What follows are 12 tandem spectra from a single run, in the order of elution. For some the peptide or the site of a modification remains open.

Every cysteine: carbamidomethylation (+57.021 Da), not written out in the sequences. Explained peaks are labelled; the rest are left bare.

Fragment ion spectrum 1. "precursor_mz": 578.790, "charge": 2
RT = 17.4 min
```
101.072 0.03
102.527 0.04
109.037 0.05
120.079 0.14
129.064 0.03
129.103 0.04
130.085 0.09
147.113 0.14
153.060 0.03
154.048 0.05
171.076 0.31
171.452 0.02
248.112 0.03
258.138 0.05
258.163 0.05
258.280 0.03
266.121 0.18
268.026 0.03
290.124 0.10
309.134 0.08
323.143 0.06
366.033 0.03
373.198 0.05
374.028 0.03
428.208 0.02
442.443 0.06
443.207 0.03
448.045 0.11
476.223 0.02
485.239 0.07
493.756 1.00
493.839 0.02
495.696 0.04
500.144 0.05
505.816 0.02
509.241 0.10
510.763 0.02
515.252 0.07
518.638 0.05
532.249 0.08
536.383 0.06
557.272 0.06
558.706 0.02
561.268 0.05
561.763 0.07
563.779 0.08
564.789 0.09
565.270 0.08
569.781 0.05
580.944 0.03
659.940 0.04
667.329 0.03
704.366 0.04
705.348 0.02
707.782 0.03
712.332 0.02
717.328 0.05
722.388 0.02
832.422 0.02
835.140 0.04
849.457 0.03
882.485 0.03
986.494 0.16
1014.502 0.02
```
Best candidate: not identified

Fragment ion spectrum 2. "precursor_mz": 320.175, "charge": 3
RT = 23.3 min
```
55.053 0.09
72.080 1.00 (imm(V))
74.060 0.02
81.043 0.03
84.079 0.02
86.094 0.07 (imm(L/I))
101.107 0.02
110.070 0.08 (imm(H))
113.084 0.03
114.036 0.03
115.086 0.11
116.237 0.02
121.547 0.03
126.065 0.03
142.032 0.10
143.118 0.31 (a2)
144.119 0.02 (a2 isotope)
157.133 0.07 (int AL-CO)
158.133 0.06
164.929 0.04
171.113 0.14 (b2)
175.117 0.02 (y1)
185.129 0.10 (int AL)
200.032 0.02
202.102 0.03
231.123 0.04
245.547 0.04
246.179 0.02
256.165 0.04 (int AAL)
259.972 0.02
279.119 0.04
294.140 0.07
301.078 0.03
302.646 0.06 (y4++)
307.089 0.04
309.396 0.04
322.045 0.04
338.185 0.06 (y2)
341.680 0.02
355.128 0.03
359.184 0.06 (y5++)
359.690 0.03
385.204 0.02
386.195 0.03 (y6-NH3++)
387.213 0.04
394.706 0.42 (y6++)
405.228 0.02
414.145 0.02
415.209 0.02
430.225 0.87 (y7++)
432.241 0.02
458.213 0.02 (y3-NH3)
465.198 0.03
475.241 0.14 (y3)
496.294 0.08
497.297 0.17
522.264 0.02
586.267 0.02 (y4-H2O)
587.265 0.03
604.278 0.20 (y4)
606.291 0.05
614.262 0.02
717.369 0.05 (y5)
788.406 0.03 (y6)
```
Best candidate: VAALEHYR
Match confidence: 99%
Formula: C43H67N13O12; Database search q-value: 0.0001; Order taken from the database: none

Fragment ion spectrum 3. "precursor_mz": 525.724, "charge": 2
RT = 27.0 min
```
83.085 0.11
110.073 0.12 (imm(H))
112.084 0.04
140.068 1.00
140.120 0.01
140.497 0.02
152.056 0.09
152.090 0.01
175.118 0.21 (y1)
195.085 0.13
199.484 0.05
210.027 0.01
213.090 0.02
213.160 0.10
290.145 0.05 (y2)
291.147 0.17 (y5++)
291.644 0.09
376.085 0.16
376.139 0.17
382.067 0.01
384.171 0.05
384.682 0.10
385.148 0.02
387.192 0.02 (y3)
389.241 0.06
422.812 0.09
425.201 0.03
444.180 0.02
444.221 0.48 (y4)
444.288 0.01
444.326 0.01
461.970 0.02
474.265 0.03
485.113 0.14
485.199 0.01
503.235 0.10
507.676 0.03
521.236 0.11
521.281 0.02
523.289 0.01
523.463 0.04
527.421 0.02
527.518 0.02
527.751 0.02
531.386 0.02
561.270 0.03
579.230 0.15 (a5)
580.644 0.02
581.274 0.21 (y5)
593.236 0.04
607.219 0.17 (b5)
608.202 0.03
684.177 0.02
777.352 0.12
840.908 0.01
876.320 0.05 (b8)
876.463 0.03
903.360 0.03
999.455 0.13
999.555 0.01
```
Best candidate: (pyro)-QGDWHGPDR
Match confidence: 98%
Formula: C45H59N15O15; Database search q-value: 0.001; Order taken from the database: Q1-W4

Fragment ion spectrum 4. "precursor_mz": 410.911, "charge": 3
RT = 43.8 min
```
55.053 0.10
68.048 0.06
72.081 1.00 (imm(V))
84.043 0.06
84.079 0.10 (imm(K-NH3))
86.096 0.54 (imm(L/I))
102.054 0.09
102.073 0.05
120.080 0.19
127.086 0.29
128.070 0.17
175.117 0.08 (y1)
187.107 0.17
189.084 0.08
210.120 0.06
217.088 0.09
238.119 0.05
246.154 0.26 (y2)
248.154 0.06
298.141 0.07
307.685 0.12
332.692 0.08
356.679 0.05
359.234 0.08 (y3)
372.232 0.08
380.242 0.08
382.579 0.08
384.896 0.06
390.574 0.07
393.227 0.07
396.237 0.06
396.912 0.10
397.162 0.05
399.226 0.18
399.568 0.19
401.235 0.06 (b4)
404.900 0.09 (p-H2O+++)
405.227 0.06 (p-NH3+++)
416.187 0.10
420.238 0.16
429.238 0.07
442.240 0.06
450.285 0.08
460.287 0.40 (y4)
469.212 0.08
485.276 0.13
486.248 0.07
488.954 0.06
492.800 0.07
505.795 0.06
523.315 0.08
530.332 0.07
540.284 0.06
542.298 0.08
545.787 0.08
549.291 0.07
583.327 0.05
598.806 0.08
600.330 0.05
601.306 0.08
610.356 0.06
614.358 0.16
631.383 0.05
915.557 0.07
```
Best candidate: LSVTGGKGATLAR
Match confidence: 40%

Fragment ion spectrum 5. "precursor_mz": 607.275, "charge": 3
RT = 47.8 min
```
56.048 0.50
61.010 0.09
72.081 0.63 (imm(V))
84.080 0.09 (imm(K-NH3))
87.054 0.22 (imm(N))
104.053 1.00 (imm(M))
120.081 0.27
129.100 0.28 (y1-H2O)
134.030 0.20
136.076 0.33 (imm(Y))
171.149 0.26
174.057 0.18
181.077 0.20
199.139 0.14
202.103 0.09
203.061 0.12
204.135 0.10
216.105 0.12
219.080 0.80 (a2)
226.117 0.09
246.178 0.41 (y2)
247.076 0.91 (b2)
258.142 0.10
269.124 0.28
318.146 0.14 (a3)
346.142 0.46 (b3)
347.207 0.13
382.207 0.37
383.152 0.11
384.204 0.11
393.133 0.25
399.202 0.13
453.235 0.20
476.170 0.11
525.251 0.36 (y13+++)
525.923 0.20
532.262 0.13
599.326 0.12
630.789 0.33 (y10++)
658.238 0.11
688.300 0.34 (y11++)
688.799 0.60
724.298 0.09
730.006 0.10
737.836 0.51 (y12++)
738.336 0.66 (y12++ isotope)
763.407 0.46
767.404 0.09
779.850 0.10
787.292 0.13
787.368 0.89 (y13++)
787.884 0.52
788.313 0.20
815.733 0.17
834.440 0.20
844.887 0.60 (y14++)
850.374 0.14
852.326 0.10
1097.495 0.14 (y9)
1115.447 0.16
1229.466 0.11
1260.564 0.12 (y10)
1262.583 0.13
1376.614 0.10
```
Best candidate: MDVVDYSEDKYNDVK
Match confidence: 99%
Formula: C78H118N18O30S; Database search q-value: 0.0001; Order taken from the database: S7-D13, V14-K15

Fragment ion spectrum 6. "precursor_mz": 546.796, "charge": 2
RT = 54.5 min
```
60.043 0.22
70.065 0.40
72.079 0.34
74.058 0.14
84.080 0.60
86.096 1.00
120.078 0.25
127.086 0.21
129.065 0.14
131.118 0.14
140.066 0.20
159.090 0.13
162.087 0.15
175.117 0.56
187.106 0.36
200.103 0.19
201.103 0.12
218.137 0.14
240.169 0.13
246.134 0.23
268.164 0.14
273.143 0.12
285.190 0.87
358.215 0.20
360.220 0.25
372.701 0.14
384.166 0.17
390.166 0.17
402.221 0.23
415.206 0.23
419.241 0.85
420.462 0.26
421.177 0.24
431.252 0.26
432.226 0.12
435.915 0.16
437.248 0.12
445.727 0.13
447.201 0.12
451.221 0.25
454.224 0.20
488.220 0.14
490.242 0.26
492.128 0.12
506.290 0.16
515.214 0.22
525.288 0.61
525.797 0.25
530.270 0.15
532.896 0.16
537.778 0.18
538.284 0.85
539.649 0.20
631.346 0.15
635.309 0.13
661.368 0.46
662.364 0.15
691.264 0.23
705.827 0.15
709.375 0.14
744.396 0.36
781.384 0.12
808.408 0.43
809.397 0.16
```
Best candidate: none found

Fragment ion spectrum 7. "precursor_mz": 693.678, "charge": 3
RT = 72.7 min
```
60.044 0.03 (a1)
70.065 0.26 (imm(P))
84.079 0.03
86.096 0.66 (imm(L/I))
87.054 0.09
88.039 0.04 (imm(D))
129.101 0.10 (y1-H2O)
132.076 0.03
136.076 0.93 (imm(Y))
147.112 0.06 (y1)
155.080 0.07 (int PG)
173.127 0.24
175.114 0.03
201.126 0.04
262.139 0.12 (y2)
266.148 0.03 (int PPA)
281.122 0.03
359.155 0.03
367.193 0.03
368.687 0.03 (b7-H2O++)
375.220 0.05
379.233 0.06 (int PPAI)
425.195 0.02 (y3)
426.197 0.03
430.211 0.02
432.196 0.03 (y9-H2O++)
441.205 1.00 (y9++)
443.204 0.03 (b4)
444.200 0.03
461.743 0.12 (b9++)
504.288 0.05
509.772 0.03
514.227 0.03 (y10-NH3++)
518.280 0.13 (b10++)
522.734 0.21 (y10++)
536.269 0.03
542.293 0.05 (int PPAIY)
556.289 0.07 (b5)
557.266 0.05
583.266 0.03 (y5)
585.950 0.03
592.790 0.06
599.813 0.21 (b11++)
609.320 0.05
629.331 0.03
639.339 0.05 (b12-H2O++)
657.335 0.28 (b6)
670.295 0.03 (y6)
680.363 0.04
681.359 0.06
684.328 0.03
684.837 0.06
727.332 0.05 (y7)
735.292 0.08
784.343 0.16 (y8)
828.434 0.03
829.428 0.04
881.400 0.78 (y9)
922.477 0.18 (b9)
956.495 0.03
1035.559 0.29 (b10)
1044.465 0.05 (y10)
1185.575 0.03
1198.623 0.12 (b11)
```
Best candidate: SAFHLTPPAIYPGGSSAYDK
Match confidence: 99%
Formula: C96H139N23O29; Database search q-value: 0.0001; Order taken from the database: S1-H4, P7-A9, S16-A17

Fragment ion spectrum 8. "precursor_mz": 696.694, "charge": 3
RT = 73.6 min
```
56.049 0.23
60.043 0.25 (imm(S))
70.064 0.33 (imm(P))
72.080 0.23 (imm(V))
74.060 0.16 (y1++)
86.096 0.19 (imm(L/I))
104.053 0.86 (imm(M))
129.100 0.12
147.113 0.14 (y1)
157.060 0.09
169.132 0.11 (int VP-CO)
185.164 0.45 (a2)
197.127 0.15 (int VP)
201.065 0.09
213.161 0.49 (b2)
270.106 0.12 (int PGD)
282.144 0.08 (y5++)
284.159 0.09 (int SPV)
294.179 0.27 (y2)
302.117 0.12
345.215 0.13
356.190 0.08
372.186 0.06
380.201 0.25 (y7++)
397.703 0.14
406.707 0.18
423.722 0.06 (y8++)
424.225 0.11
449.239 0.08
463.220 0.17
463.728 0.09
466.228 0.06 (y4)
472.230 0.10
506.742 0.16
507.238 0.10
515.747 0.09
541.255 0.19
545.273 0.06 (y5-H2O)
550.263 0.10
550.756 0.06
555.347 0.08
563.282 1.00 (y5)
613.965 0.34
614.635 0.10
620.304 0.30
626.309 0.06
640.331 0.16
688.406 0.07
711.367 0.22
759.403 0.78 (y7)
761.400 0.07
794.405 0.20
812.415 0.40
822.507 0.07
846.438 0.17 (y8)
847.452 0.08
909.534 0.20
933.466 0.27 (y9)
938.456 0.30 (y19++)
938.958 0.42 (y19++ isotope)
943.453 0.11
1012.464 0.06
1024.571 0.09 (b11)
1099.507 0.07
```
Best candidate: LVPPGSTTVATMSSPVPGDFK
Match confidence: 90%
Formula: C93H150N22O30S; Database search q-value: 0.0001; Order taken from the database: L1-V2, P3-T11, P15-V16, G18-D19

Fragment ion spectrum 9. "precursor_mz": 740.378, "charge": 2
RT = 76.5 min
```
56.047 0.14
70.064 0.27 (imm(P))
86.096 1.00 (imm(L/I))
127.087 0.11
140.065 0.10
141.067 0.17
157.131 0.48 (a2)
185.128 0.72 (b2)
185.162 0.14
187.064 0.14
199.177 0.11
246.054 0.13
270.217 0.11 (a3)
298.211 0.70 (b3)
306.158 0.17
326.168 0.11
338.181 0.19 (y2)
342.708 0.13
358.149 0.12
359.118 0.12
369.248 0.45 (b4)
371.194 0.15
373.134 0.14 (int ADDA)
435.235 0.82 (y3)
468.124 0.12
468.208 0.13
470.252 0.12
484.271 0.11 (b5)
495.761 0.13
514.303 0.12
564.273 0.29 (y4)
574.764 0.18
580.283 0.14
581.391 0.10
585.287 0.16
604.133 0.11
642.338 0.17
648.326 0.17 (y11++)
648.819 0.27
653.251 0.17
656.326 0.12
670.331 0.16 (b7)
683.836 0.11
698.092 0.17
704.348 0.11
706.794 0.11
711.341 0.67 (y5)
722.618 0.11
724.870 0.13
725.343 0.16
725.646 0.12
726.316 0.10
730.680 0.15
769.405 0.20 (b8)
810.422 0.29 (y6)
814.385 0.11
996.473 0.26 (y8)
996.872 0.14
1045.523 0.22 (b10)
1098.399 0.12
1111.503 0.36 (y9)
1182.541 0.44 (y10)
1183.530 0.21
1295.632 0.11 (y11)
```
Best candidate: ALLADDAVFEPYR
Match confidence: 99%
Formula: C68H102N16O21; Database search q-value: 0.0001; Order taken from the database: A1-L2, D6-A7, Y12-R13

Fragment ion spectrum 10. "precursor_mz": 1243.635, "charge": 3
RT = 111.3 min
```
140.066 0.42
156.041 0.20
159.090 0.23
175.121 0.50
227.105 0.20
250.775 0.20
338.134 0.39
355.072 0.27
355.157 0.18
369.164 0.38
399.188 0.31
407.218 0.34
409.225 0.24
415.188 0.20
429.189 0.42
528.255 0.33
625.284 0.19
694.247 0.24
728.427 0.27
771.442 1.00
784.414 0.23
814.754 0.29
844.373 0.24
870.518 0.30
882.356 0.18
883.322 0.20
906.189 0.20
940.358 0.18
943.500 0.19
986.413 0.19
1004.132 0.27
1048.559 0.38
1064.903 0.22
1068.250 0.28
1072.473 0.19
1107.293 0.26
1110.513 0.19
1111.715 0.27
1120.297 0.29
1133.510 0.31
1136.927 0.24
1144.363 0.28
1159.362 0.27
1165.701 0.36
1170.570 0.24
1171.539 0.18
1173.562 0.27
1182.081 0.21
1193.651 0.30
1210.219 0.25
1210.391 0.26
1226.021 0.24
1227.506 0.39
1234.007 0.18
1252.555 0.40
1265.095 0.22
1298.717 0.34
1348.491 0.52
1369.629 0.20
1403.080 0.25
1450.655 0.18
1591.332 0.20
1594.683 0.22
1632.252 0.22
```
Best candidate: unidentified

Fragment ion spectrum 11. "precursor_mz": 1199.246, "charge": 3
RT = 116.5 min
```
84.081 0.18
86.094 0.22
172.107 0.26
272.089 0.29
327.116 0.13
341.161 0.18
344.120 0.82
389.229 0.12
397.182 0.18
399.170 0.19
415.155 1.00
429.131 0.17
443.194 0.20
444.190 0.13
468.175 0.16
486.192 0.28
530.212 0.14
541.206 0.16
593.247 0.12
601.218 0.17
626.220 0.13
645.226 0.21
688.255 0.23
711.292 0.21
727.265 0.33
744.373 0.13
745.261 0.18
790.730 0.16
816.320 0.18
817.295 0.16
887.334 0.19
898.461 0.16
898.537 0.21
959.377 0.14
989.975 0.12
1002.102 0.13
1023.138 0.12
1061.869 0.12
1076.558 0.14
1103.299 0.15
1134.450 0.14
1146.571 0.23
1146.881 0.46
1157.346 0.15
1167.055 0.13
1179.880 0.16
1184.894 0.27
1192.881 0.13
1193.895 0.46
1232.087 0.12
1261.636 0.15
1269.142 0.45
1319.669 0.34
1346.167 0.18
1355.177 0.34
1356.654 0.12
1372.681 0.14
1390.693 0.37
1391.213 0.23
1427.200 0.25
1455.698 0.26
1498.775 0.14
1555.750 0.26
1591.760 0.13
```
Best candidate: unidentified

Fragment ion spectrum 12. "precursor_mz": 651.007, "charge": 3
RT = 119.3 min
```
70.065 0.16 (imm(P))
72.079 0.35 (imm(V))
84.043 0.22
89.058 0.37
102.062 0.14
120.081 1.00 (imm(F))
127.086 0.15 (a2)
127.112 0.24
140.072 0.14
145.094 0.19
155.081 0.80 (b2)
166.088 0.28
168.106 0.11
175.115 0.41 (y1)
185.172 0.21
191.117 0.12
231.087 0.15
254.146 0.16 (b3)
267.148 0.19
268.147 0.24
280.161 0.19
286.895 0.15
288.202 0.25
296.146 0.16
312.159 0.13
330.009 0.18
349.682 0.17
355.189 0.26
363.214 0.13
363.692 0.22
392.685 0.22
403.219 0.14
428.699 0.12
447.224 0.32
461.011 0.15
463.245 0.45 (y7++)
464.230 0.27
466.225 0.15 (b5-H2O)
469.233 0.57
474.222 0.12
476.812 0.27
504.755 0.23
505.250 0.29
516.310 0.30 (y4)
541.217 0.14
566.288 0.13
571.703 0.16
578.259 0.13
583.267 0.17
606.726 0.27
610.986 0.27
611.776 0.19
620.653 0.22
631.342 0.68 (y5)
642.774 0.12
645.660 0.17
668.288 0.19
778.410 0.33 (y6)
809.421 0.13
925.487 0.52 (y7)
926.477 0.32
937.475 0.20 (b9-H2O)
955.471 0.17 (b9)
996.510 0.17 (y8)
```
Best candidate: GPVTEELQTAFFDLVER
Match confidence: 90%
Formula: C88H135N21O29; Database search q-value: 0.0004; Order taken from the database: G1-P2, T4-T9, L14-E16

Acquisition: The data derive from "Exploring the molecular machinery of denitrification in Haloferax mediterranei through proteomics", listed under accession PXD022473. The sample material stems from Haloferax mediterranei ATCC 33500. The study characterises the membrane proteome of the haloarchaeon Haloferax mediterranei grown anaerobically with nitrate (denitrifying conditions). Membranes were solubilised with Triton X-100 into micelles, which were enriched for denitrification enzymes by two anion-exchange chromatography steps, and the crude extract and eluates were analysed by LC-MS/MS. The sample: strain: R-4 (ATCC 33500); material: membrane fraction (detergent micelles); genotype: wild type; treatment: anaerobic with 50 mM nitrate (denitrifying); time: 6 days anaerobic incubation; medium: 20% salt water with 0.5% yeast extract; extract: Triton X-100 solubilised membrane proteins; method: reversed-phase peptide LC, positive ESI QTOF, Auto MS/MS. The proteins underwent trypsin digestion. For these spectra the fragmentation method was CID.